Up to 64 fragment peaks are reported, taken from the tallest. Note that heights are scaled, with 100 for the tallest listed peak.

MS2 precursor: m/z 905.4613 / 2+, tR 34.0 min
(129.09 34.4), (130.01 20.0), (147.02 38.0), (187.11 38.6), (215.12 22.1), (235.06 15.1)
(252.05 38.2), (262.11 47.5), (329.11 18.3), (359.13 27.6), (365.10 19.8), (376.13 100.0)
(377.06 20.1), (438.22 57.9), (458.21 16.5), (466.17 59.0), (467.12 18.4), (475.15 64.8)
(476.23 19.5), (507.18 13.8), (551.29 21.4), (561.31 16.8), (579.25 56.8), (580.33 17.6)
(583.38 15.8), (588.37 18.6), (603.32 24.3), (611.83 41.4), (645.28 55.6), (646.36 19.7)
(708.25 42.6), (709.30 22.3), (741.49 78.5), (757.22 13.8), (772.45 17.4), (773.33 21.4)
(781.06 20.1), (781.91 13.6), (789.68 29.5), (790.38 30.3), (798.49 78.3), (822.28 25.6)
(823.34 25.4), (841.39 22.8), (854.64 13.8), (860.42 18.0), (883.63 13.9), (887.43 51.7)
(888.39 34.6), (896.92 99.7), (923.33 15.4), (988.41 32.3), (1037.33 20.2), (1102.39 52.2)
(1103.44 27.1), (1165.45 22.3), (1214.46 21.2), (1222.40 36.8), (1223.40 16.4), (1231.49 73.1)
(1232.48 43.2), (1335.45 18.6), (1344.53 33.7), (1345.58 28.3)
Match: TINHLENTNQGLVNDK (very high, 99%)
Modified residues: none | Calculated mass: 1808.9017 Da | Precursor error: +3.5 ppm | Explained intensity: 76% | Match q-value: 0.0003 | Species: Exaiptasia diaphana | Measured neutral mass: 1808.908 Da | Order not shown by the fragments: T1-I2
Assignments:
(129.09 34.4) y1-H2O, (130.01 20.0) ?, (147.02 38.0) y1, (187.11 38.6) a2, (215.12 22.1) b2, (235.06 15.1) ?
(252.05 38.2) ?, (262.11 47.5) y2, (329.11 18.3) b3, (359.13 27.6) y3-NH3, (365.10 19.8) ?, (376.13 100.0) y3
(377.06 20.1) y3 iso1, (438.22 57.9) ?, (458.21 16.5) y4-NH3, (466.17 59.0) b4, (467.12 18.4) b4 iso1, (475.15 64.8) y4
(476.23 19.5) y4 iso1, (507.18 13.8) ?, (551.29 21.4) a5, (561.31 16.8) b5-H2O, (579.25 56.8) b5, (580.33 17.6) b5 iso1
(583.38 15.8) b10^2, (588.37 18.6) y5, (603.32 24.3) ?, (611.83 41.4) b11^2, (645.28 55.6) y6, (646.36 19.7) y6 iso1
(708.25 42.6) b6, (709.30 22.3) b6 iso1, (741.49 78.5) y13^2, (757.22 13.8) ?, (772.45 17.4) ?, (773.33 21.4) y7
(781.06 20.1) ?, (781.91 13.6) ?, (789.68 29.5) ?, (790.38 30.3) ?, (798.49 78.3) y14^2, (822.28 25.6) b7
(823.34 25.4) ?, (841.39 22.8) ?, (854.64 13.8) ?, (860.42 18.0) ?, (883.63 13.9) ?, (887.43 51.7) y8
(888.39 34.6) y8 iso1, (896.92 99.7) ?, (923.33 15.4) b8, (988.41 32.3) y9, (1037.33 20.2) b9, (1102.39 52.2) y10
(1103.44 27.1) y10 iso1, (1165.45 22.3) b10, (1214.46 21.2) y11-NH3, (1222.40 36.8) b11, (1223.40 16.4) b11 iso1, (1231.49 73.1) y11
(1232.48 43.2) y11 iso1, (1335.45 18.6) b12, (1344.53 33.7) y12, (1345.58 28.3) y12 iso1

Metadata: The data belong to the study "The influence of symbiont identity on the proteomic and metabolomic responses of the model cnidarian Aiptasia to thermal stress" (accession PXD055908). The sample was obtained from Exaiptasia diaphana. Recorded for this sample: material: host tissue fraction (symbionts removed). Enzyme: trypsin. Recorded with HCD fragmentation (instrument: Orbitrap Fusion Lumos). The fragment scans are low resolution (about ±0.5 m/z).